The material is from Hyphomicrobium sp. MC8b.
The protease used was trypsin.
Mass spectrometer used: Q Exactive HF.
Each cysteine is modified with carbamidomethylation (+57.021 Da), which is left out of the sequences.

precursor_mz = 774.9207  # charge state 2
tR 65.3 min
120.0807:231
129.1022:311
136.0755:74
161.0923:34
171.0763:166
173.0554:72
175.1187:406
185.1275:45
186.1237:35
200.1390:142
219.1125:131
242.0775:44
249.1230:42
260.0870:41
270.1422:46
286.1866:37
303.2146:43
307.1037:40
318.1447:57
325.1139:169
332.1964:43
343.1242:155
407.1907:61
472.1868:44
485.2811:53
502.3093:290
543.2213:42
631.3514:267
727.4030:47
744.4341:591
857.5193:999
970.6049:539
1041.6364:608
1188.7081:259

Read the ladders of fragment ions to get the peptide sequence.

The precursor m/z of 774.9207 at charge 2+ translates to a neutral mass of 1547.827 Da.

From the C-terminus, the y series, with water plus one proton (19.018) as its origin:
y1 175.1187: +156.1009 = R
y2 303.2146: +128.0959 = K
y4 502.3093: +199.0947 = a gap (could be A + Q, in either order)
y5 631.3514: +129.0421 = E
y6 744.4341: +113.0827 = L/I
y7 857.5193: +113.0852 = L/I
y8 970.6049: +113.0856 = L/I
y9 1041.6364: +71.0315 = A
y10 1188.7081: +147.0717 = F
Step from the last y ion to MH+: 360.13 = a gap that this step does not resolve

b ions in order from the N-terminus, measured from a proton (1.007):
b2 173.0554: +172.0481 = a gap (could be D + G, in either order)
b3 260.0870: +87.0316 = S

From b 260.0870, y 1188.7081 and the neutral mass: 101.05 = T

Partial sequence: [gap 172.0481]STFALLLE[gap 199.0947]KR. Leu and Ile weigh the same, so both are written L.

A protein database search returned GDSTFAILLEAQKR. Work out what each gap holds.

172.0481: GD, 172.048 by calculation
199.0947: AQ, 199.096 by calculation
Peptide mass: 1547.831 Da (calculated).

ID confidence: secure, 99%
Peak annotations: 120.0807 -> immonium F, 173.0554 -> b2, 175.1187 -> y1, 185.1275 -> int AI, 219.1125 -> int FA, 242.0775 -> b3-18, 249.1230 -> int TF, 260.0870 -> b3, 286.1866 -> y2-17, 303.2146 -> y2, 332.1964 -> int FAI, 343.1242 -> b4-18, 407.1907 -> int STFA, 485.2811 -> y4-17, 502.3093 -> y4, 631.3514 -> y5, 727.4030 -> y6-17, 744.4341 -> y6, 857.5193 -> y7, 970.6049 -> y8, 1041.6364 -> y9, 1188.7081 -> y10